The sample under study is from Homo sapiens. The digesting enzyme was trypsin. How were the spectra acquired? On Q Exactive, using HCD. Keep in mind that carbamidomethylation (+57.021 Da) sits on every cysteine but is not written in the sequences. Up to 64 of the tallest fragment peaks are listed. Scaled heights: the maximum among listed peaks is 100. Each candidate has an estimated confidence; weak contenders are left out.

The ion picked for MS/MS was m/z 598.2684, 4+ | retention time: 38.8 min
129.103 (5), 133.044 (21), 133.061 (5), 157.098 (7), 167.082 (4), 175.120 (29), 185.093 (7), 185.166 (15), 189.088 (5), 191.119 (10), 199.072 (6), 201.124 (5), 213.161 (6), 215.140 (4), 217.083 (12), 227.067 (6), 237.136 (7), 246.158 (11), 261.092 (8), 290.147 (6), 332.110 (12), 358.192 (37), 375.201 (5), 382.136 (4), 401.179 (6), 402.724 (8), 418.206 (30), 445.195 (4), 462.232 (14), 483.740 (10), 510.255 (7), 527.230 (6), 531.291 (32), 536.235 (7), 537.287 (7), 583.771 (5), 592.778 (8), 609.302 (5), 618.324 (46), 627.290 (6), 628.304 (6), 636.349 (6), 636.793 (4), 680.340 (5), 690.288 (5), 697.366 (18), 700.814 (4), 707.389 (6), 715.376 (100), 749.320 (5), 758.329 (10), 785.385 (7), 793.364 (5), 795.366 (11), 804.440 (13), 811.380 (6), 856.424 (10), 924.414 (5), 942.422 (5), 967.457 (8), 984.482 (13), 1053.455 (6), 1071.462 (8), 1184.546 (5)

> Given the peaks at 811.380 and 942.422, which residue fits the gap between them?
The gap amounts to 131.042; the matching residue is methionine (M) at residue mass 131.040.

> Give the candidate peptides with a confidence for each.
EDHKGLMMELSEDCPSIQDR, 0.99

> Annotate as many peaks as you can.
133.04 imm. C(cam)
157.10 int. PS-CO
167.08 int. PS-H2O
175.12 y1+
185.09 int. PS
201.12 int. LS
217.08 a2+
227.07 b2-H2O+
261.09 int. ME
290.15 y2+
332.11 int. SED
358.19 y6++
382.14 b3+
401.18 y3-NH3+
418.21 y3+
445.20 int. LSED
527.23 b9-H2O++
531.29 y4+
536.24 b9++
583.77 b10-H2O++
592.78 b10++
618.32 y5+
627.29 b11-H2O++
680.34 b6+
697.37 y6-H2O+
700.81 b12++
715.38 y6+
749.32 b13-H2O++
758.33 b13++
793.36 b7-H2O+
811.38 b7+
924.41 b8-H2O+
942.42 b8+
1053.46 b9-H2O+
1071.46 b9+
1184.55 b10+

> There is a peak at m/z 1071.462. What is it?
Assignment for m/z 1071.462: b9+, i.e. the first 9 residues (EDHKGLMME), charge 1+.